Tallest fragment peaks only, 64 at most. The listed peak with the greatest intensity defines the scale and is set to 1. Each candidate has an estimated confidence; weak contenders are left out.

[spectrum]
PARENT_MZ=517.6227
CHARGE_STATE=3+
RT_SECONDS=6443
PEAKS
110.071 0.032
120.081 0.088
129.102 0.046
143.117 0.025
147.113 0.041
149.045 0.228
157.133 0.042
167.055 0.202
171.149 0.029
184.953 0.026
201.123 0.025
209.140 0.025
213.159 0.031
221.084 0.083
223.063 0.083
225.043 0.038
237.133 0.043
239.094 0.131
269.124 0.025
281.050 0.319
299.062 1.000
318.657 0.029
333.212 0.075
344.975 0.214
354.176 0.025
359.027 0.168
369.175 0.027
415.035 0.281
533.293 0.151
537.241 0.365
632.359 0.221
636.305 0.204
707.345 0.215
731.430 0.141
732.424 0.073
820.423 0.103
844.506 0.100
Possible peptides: {"HVGDQVALVVAESVK": 0.99}
PTMs: none | Formula: C68H115N19O22 | Mass error: -0.1 ppm | Share of listed intensity explained: 37% | Measured neutral mass: 1549.846 Da | Residues the ladder does not order: H1-V2, G3-Q5, A11-E12, S13-V14
Fragment annotation: 147.113 y1, 333.212 y3, 533.293 y5, 632.359 y6, 731.430 y7, 844.506 y8, 237.133 b2, 537.241 b5, 269.124 b5^2+, 636.305 b6, 318.657 b6^2+, 707.345 b7, 354.176 b7^2+, 820.423 b8, 129.102 y1-H2O, 209.140 a2, 110.071 Imm-H

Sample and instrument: The enzyme used for digestion was trypsin. Setup: Q Exactive HF, HCD.